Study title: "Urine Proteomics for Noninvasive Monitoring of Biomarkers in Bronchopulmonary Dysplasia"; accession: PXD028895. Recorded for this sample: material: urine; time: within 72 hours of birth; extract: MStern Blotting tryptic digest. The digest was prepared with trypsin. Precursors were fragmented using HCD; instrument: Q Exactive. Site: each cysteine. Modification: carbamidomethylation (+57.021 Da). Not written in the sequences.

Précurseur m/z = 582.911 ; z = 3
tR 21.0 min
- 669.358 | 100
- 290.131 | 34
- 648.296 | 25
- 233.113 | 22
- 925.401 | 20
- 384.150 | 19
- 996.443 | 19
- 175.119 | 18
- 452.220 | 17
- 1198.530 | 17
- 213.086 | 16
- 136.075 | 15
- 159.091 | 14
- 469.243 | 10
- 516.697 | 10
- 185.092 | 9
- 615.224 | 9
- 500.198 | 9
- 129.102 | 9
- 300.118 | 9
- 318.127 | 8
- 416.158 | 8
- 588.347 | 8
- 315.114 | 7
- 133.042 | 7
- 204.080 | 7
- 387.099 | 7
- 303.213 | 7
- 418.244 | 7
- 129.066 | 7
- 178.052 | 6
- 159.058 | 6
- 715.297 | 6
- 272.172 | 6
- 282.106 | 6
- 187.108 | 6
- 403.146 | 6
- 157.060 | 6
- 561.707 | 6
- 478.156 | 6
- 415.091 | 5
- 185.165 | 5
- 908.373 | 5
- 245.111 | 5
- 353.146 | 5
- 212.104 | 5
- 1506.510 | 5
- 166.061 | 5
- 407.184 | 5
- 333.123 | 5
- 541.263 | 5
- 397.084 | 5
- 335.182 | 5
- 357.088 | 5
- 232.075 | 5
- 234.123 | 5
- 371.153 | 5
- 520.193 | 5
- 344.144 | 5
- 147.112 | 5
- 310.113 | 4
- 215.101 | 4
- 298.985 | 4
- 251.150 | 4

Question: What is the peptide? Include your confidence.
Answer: MWCATTANYDDDRK, 0.99

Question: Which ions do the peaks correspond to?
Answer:
ion	m/z
y1	147.11
y2	303.21
y3	418.24
y5	648.30
y7	925.40
y8	996.44
y10	1198.53
y12++	715.30
b2	318.13
b3	478.16
y1-H2O	129.10
y7-NH3	908.37
b2-H2O	300.12
a2	290.13
CAT-H2O internal	315.11
CAT internal	333.12
C(cam) immonium	133.04
Y immonium	136.08
W immonium	159.09

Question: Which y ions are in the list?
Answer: y1, y2, y3, y5, y7, y8, y10 and y12.

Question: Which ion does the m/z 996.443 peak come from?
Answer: Peak at m/z 996.443, assigned y8: the last 8 residues (ANYDDDRK), charge 1+.

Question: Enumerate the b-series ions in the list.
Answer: b2 and b3.

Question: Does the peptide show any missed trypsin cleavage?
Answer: Count: 1. Location: after R13.